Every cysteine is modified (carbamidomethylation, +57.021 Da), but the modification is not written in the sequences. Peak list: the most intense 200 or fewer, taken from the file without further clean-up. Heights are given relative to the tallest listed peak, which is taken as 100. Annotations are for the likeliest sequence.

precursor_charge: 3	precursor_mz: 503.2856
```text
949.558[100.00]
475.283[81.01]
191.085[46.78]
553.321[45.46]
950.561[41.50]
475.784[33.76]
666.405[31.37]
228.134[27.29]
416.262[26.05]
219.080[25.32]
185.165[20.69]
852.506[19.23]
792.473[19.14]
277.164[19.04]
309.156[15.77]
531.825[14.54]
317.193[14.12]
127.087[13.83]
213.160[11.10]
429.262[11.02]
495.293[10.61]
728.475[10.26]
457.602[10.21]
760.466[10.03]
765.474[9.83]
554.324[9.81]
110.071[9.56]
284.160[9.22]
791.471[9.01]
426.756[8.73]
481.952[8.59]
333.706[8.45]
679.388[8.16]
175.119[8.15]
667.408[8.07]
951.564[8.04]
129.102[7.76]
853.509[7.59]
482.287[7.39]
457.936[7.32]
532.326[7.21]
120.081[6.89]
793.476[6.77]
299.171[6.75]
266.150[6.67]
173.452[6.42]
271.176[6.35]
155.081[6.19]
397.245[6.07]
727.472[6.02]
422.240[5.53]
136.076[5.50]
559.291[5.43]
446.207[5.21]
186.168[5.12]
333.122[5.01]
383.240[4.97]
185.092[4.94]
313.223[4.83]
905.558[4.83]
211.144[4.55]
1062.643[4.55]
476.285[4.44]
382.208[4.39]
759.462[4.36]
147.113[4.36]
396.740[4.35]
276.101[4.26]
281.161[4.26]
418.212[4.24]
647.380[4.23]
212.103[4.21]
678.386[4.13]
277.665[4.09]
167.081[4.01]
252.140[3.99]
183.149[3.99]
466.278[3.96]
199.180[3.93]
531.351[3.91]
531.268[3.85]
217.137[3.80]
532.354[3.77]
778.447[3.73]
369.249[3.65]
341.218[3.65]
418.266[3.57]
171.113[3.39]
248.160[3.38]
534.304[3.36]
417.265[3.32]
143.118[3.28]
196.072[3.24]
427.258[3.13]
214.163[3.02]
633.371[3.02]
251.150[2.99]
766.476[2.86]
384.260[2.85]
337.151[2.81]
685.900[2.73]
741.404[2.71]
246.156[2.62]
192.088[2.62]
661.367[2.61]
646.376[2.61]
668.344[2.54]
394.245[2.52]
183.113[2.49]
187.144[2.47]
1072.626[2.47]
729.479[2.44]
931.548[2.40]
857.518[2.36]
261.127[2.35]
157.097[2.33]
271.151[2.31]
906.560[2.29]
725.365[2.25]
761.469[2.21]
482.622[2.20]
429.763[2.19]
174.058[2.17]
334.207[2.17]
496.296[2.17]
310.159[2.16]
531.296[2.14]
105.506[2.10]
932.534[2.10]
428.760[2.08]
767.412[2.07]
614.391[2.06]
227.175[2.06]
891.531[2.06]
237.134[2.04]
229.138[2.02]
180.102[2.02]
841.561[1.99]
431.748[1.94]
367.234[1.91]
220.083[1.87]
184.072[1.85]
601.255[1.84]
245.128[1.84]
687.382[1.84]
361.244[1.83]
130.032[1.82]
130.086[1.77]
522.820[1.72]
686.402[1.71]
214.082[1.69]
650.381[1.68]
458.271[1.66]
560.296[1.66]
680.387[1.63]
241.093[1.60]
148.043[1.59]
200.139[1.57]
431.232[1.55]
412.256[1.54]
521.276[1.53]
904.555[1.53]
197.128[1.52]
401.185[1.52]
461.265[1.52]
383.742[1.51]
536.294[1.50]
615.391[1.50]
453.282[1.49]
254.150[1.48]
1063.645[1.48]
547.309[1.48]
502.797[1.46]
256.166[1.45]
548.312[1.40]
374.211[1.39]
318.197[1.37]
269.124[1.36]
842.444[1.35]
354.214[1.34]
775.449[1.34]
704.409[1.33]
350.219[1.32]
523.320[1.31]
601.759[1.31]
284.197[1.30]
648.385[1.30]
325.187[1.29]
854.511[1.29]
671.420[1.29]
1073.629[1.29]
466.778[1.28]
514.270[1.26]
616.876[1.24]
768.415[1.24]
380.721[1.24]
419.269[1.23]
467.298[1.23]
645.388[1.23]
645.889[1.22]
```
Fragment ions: 175.12 is y_1; 246.16 is y_2; 317.19 is y_3; 416.26 is y_4; 553.32 is y_5; 277.16 is y_5++; 666.41 is y_6; 333.71 is y_6++; 765.47 is y_7; 383.24 is y_7++; 852.51 is y_8; 426.76 is y_8++; 949.56 is y_9; 475.28 is y_9++; 1062.64 is y_10; 531.83 is y_10++; 616.88 is y_12++; 645.39 is y_13++; 219.08 is b_2; 276.10 is b_3; 333.12 is b_4; 446.21 is b_5; 559.29 is b_6; 842.44 is b_9; 536.29 is y_5-NH3; 931.55 is y_9-H2O; 932.53 is y_9-NH3; 466.28 is y_9-H2O++; 522.82 is y_10-H2O++; 155.08 is b_2-CH4SO; 212.10 is b_3-CH4SO; 269.12 is b_4-CH4SO; 382.21 is b_5-CH4SO; 495.29 is b_6-CH4SO; 725.37 is b_8-H2O; 778.45 is b_9-CH4SO; 891.53 is b_10-CH4SO; 191.09 is a_2; 418.21 is a_5; 531.30 is a_6; 481.95 is parent-CH4SO+++; 143.12 is int(GL-CO); 157.10 is int(PS-CO); 167.08 is int(PS-H2O); 171.11 is int(GL); 183.15 is int(LP-CO); 185.09 is int(PS); 199.18 is int(LL-CO); 211.14 is int(LP); 227.18 is int(LL); 228.13 is int(GGL); 237.13 is int(HV); 251.15 is int(IH); 266.15 is int(PSV-H2O); 284.16 is int(PSV); 284.20 is int(GLL); 299.17 is int(AGGL); 341.22 is int(GGLL); 350.22 is int(VIH); 397.25 is int(LPSV); 534.30 is int(PSVIH); 633.37 is int(PSVIHV); 110.07 is imm(H); 192.09 is a_2 iso1; 220.08 is b_2 iso1; 229.14 is int(GGL) iso1; 277.67 is y_5++ iso1; 318.20 is y_3 iso1; 334.21 is y_6++ iso1; 383.74 is y_7++ iso1; 417.27 is y_4 iso1; 427.26 is y_8++ iso1; 466.78 is y_9-H2O++ iso1; 475.78 is y_9++ iso1; 476.29 is y_9++ iso2; 482.29 is parent-CH4SO+++ iso1; 482.62 is parent-CH4SO+++ iso2; 496.30 is b_6-CH4SO iso1; 523.32 is y_10-H2O++ iso1; 532.33 is y_10++ iso1; 554.32 is y_5 iso1; 560.30 is b_6 iso1; 645.89 is y_13++ iso1; 667.41 is y_6 iso1; 766.48 is y_7 iso1; 853.51 is y_8 iso1; 854.51 is y_8 iso2; 950.56 is y_9 iso1; 951.56 is y_9 iso2; 1063.65 is y_10 iso1
Suggested sequence: M[+15.9949]AGGLLPSVIHVAAR
Confidence in the match: high
PTMs: oxidation on M1
Theoretical neutral mass: 1506.8341 Da
Precursor error: +0.6 ppm
Cleavages seen: 13 of 14
From protein: Pyruvate-ferredoxin/flavodoxin oxidoreductase (por, A0AA86AQI5)
Location: 100-114
Taxon: Sulfurospirillum multivorans
Precursor neutral mass: 1506.835 Da
Stretches of unproven order: M1-A2
Apparently also in the isolation window: VLLM[+15.9949]LGLTK [z=2] - 147.11 is y_1; 213.16 is b_2; 248.16 is y_2; 361.24 is y_3; 418.27 is y_4; 531.35 is y_5; 678.39 is y_6; 791.47 is y_7; 857.52 is b_8; 904.56 is y_8

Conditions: The study's record names Sulfurospirillum multivorans and Sulfurospirillum cavolei NBRC 109482. Conditions of this sample: material: cells; extract: crude extract, short SDS gel cleanup. Protease used: trypsin. Spectra were acquired by HCD fragmentation; the instrument was Orbitrap Fusion.